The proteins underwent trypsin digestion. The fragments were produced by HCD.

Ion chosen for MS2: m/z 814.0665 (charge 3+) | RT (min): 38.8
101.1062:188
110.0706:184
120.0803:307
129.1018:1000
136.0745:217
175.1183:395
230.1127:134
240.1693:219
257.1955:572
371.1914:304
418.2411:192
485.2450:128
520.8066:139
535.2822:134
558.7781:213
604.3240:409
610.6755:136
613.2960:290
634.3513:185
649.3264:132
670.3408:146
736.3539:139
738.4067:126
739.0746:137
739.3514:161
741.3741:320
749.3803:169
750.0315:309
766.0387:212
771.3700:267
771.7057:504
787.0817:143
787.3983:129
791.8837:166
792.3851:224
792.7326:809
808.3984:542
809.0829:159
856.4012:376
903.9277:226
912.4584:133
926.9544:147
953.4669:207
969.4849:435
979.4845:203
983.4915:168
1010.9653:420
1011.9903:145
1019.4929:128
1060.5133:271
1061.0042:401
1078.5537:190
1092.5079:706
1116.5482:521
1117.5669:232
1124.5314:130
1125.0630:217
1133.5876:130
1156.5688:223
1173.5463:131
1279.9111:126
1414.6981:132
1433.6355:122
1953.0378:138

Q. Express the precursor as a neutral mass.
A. 2439.178 Da. Working: subtract the proton mass 1.00728 from the m/z, then multiply by 3.

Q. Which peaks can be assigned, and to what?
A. a1 (101.1062) | imm(H) (110.0706) | imm(F) (120.0803) | b2++ (129.1018) | imm(Y) (136.0745) | y1 (175.1183) | b2-NH3 (240.1693) | b2 (257.1955) | y5++ (371.1914) | y3 (418.2411) | y7++ (485.2450) | b4 (535.2822) | y8++ (558.7781) | y4 (604.3240) | b10++ (613.2960) | b5 (634.3513) | b12++ (736.3539) | y11++ (739.3514) | y5 (741.3741) | b6 (749.3803) | y18+++ (771.3700) | y18+++ isotope (771.7057) | precursor-CH4SO+++ (792.7326) | precursor-NH3+++ (808.3984) | y6 (856.4012) | y14++ (903.9277) | y15++ (953.4669) | y7 (969.4849) | y16++ (1010.9653) | b16++ (1011.9903) | b9-H2O (1060.5133) | b9 (1078.5537) | y17++ (1092.5079) | y8 (1116.5482) | b18-H2O++ (1124.5314) | y18++ (1156.5688)

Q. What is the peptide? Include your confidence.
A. KKYDVDTLDM[Oxidation]VFLDHWKDR, confident